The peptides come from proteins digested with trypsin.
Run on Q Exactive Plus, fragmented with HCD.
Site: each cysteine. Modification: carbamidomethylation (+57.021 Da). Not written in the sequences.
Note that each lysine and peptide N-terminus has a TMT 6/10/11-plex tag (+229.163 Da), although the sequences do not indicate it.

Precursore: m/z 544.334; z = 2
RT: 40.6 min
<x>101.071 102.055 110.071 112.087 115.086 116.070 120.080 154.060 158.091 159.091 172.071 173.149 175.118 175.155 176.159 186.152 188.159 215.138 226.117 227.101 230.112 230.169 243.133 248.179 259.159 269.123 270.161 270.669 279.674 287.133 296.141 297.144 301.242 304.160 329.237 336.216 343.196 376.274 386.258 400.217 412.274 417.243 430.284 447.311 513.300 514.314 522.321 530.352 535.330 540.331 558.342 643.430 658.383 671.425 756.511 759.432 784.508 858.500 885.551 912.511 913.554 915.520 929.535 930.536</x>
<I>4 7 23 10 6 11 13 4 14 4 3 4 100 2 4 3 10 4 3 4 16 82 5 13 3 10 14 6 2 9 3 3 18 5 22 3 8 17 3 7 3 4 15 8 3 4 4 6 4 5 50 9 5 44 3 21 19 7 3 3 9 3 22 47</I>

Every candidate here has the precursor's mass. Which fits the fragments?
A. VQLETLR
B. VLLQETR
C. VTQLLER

Result: C, VTQLLER. Tally of matched b and y ions: 4 for A, 4 for B and 11 for C.

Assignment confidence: 99%
Assignments: 175.12: y1, 230.17: tag ion, 558.34: b3, 671.43: b4, 329.24: b1, 759.43: y6, 784.51: b5, 301.24: a1, 230.11: int(TQ), 430.28: b2, 158.09: y1-NH3, 112.09: imm. R-NH3, 287.13: y2-NH3, 913.55: b6, 643.43: a4, 343.20: int(TQL), 102.06: imm. E, 400.22: y3-NH3, 530.35: a3, 243.13: int(LE), 658.38: y5, 304.16: y2, 540.33: b3-H2O, 215.14: int(LE-CO), 101.07: imm. Q, 417.24: y3, 535.33: precursor-H2O^2, 513.30: y4-NH3, 412.27: b2-H2O, 885.55: a6, 756.51: a5